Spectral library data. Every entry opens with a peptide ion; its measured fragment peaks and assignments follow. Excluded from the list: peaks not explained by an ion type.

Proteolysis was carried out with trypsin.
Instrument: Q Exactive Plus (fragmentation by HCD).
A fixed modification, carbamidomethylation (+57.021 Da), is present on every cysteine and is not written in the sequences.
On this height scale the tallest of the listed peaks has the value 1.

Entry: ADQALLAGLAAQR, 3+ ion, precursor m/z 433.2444
(157.133, 0.089) (int AL-28),(158.093, 0.104) (y1-17),(159.076, 0.137) (a2),(172.108, 0.085) (int QA-28),(175.119, 0.738) (y1),(185.129, 0.112) (int AL),(187.072, 0.118) (b2),(200.103, 0.170) (int QA)
(242.149, 0.112) (int LAG),(244.093, 0.098) (int DQ),(303.177, 0.134) (y2),(313.188, 0.084) (int QAL),(315.130, 0.325) (b3),(374.215, 0.478) (y3),(386.167, 0.485) (b4),(445.252, 1.000) (y4)
(499.253, 0.218) (b5),(558.337, 0.123) (y5),(615.358, 0.460) (y6),(686.395, 0.299) (y7)
Probability: 99%

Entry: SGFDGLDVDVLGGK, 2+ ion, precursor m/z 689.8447
(120.081, 1.000) (Imm-F),(129.102, 0.084) (y1-18),(145.061, 0.075) (b2),(147.113, 0.068) (y1),(204.135, 0.040) (y2),(261.155, 0.289) (y3),(263.103, 0.123) (int FD),(286.141, 0.036) (int DGL)
(292.129, 0.123) (b3),(320.125, 0.078) (int GFD),(330.128, 0.060) (int DVD),(374.240, 0.337) (y4),(389.146, 0.037) (b4-18),(407.156, 0.076) (b4),(429.199, 0.030) (int DVDV),(446.167, 0.063) (b5-18)
(473.309, 0.103) (y5),(588.337, 0.191) (y6),(687.403, 0.154) (y7),(802.430, 0.435) (y8),(915.509, 0.110) (y9),(972.536, 0.320) (y10),(1087.560, 0.245) (y11)
Probability: 99%